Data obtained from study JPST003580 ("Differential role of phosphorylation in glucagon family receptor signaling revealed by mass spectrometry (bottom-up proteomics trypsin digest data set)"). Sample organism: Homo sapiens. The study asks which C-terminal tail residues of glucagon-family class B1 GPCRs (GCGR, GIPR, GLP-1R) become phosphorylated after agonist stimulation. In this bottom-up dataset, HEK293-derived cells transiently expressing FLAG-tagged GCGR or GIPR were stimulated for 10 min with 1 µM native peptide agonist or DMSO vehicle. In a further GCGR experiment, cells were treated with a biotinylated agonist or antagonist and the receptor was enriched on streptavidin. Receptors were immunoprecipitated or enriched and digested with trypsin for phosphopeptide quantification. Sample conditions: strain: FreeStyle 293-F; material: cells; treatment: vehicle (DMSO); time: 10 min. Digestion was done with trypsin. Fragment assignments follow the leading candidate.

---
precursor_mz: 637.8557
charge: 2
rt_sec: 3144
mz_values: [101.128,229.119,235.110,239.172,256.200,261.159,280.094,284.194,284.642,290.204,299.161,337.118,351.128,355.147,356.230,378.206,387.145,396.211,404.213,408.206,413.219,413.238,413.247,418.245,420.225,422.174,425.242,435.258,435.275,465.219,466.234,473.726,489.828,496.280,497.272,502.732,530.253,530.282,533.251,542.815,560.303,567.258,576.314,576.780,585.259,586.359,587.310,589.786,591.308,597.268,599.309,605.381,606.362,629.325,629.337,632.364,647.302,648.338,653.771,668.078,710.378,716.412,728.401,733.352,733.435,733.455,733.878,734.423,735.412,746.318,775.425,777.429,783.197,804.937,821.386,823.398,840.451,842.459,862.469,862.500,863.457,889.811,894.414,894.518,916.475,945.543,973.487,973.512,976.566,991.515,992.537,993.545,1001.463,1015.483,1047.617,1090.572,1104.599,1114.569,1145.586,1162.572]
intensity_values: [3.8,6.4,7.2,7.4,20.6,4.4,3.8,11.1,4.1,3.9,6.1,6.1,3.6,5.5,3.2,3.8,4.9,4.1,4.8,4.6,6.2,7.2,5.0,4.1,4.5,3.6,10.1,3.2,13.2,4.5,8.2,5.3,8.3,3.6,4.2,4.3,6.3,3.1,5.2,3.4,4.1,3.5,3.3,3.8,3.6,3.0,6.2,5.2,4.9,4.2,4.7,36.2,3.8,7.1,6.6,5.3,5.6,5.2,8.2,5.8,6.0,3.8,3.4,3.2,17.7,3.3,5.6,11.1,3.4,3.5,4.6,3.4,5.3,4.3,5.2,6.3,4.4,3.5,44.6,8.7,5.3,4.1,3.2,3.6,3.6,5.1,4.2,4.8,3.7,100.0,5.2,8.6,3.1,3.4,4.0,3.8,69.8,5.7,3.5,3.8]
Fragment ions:
435.28,y3 +FLR
605.38,y5 +GI
733.44,y6 +Q
862.47,y7 +E
991.52,y8 +E
1104.60,y9 +L
284.19,b2 +(cam)-LL
413.24,b3 +E
840.45,b7
418.25,y3-NH3
716.41,y6-NH3
973.51,y8-H2O
256.20,a2
629.34,prec-NH3(2+)
261.16,int. IF
Top hit: (cam)-LLEEQGIFLR
Confidence in the match: probable
Alternatives: none
Mods: carbamidomethylation on the N-terminus
Monoisotopic mass: 1273.7030 Da
Precursor mass error: -4.9 ppm
Intensity explained: 46%
Organism: Homo sapiens
Order not fixed by the main ion series: G6-I7, F8-R10